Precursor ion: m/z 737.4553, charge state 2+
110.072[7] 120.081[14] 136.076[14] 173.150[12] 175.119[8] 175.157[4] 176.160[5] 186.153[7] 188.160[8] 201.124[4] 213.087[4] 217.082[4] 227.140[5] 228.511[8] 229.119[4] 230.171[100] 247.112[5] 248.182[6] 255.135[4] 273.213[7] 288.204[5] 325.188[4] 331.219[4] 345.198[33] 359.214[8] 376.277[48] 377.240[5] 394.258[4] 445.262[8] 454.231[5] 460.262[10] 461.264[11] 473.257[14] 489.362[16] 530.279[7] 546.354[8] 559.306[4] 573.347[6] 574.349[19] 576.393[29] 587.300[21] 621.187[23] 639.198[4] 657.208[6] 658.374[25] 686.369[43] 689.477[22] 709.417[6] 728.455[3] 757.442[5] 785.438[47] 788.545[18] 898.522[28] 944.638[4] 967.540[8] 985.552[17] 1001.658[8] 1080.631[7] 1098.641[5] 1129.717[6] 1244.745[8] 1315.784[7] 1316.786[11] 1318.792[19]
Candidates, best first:
1) (+229.16)-DQGGVVISIK(+229.16) (secure)
PTMs: a TMT 6/10/11-plex tag on the N-terminus and a TMT 6/10/11-plex tag on K10; Theoretical neutral mass: 1472.8968 Da; Precursor mass error: -0.5 ppm; Share of listed intensity explained: 64%; Cleavages seen: 9 of 9; Protein match: rRNA 2'-O-methyltransferase fibrillarin (NOP1, P15646); Order not shown by the fragments: none
Peak identities:
110.072[7][?] 120.081[14][?] 136.076[14][?] 173.150[12][?] 175.119[8][?] 175.157[4][?] 176.160[5][?] 186.153[7][?] 188.160[8][?] 201.124[4][int. IS] 213.087[4][?] 217.082[4][?] 227.140[5][?] 228.511[8][?] 229.119[4][?] 230.171[100][intact tag] 247.112[5][?] 248.182[6][?] 255.135[4][?] 273.213[7][?] 288.204[5][?] 325.188[4][?] 331.219[4][?] 345.198[33][b1] 359.214[8][?] 376.277[48][y1] 377.240[5][?] 394.258[4][?] 445.262[8][a2] 454.231[5][?] 460.262[10][?] 461.264[11][?] 473.257[14][b2] 489.362[16][y2] 530.279[7][b3] 546.354[8][?] 559.306[4][a4] 573.347[6][?] 574.349[19][?] 576.393[29][y3] 587.300[21][b4] 621.187[23][?] 639.198[4][?] 657.208[6][?] 658.374[25][a5] 686.369[43][b5] 689.477[22][y4] 709.417[6][?] 728.455[3][prec-H2O²⁺] 757.442[5][a6] 785.438[47][b6] 788.545[18][y5] 898.522[28][b7] 944.638[4][y7] 967.540[8][b8-H2O] 985.552[17][b8] 1001.658[8][y8] 1080.631[7][b9-H2O] 1098.641[5][b9] 1129.717[6][y9] 1244.745[8][?] 1315.784[7][?] 1316.786[11][?] 1318.792[19][?]

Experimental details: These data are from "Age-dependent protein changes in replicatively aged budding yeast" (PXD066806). In terms of species, the sample is from Saccharomyces cerevisiae. The sample: strain: BY4743 (diploid); material: isolated nuclei. The proteins underwent trypsin digestion. Tandem mass spectra were obtained on Q Exactive.